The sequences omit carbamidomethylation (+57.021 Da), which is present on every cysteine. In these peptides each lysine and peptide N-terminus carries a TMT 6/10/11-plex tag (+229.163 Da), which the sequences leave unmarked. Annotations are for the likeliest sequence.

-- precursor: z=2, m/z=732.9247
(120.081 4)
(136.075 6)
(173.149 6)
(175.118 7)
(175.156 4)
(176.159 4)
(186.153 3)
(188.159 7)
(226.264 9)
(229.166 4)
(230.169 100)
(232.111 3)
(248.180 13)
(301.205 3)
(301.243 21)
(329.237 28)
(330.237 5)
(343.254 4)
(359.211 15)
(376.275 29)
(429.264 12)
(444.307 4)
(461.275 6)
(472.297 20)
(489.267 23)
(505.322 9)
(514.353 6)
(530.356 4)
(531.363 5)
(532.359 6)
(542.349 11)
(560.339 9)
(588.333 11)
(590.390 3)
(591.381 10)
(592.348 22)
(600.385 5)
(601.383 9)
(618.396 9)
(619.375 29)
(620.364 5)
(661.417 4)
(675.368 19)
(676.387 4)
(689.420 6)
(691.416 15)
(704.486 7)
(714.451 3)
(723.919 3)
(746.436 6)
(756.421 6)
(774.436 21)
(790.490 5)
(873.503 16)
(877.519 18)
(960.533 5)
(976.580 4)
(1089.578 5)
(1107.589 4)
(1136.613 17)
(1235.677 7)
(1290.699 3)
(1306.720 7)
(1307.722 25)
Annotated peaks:
ion	m/z
y1	376.28
y2	505.32
y3	592.35
y4	691.42
y5	790.49
y6	877.52
y7	976.58
y8	1136.61
b1	329.24
b2	489.27
b3	588.33
b4	675.37
b5	774.44
b6	873.50
b7	960.53
b8	1089.58
b5-H2O	756.42
a1	301.24
a2	461.28
a3	560.34
a5	746.44
precursor-H2O 2+	723.92
cleaved tag	230.17
Top hit: VCVSVVSEK
Match confidence: 99%
Competing matches: none
PTMs: only the fixed ones
Theoretical neutral mass: 1463.8423 Da
Precursor mass error: -5.1 ppm
Matched intensity: 56%
Bond coverage: 8 of 8
Protein: Mediator of RNA polymerase II transcription subunit 16 (MED16, Q9Y2X0)
Location: 244-252
Species: Homo sapiens
Neutral mass: 1463.835 Da
Residues the ladder does not order: none

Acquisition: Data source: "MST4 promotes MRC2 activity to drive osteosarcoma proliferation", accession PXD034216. The biological source of the sample is Homo sapiens. Recorded for this sample: strain: SaOS-2; material: osteosarcoma cells; tmt mix: MST4 overexpression and empty vector control, three replicates each. For digestion, trypsin was used. Which instrument and fragmentation? Orbitrap Fusion and HCD.